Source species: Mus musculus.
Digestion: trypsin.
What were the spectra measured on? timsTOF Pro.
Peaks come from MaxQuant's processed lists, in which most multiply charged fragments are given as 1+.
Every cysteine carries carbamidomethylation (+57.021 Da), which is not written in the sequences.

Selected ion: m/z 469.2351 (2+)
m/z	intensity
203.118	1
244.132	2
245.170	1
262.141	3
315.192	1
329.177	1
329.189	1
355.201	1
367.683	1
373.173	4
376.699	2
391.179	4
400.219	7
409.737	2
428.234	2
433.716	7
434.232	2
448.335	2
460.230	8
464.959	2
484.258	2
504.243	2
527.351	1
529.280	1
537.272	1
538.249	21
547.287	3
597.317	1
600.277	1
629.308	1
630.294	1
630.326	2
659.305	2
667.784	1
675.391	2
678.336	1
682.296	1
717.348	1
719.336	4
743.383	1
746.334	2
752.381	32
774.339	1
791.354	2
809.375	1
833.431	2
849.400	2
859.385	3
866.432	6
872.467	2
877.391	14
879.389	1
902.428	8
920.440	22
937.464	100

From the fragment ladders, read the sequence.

Neutral mass 936.456 Da (precursor m/z 469.2351, 2+).

The y ladder begins at 19.018 (water plus a proton) and is read from the C-terminus:
y2 262.141: +243.123 = tentatively D + K, or R + S, order unknown
y3 391.179: +129.038 = E
y4 538.249: +147.070 = F
y 752.381: +214.132 = tentatively L/I + T, order unknown
y 866.432: +114.051 = N
The gap from the last y ion to the whole peptide (MH+) is 71.03, which corresponds to A

b series (read from the N-terminus; start 1.007, a proton):
b 400.219: +399.212 = residues not identified by this step
b 547.287: +147.068 = F
b 791.354: +244.067 = tentatively D + E, order unknown
The gap from the last b ion to the whole peptide (MH+, less water) is 128.10, which corresponds to K

Between the cleavages of b 791.354 and y 262.141, by the precursor mass: 115.02 = D

So far the sequence reads AN<gap 214.132>FEDK, with masses in place of the unread parts.

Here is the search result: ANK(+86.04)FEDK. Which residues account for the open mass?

214.132 Da is K(+86.04), whose residues add up to 214.132.
The whole peptide comes to 936.455 Da, against 936.456 measured.

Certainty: 0.90
Fragment ions:
- precursor, 937.464
- y5, 752.381
- y4, 538.249
- precursor-H2O++, 460.230
- b3, 400.219
- y6++, 433.716
- y6, 866.432
- y3, 391.179
- y3-H2O, 373.173
- y2, 262.141
- b4, 547.287
- b6, 791.354
- y2-H2O, 244.132
- y6-NH3, 849.400
- y5++, 376.699
- b5-NH3, 659.305
- b6-NH3, 774.339
- b4-H2O, 529.280
- y5-H2O++, 367.683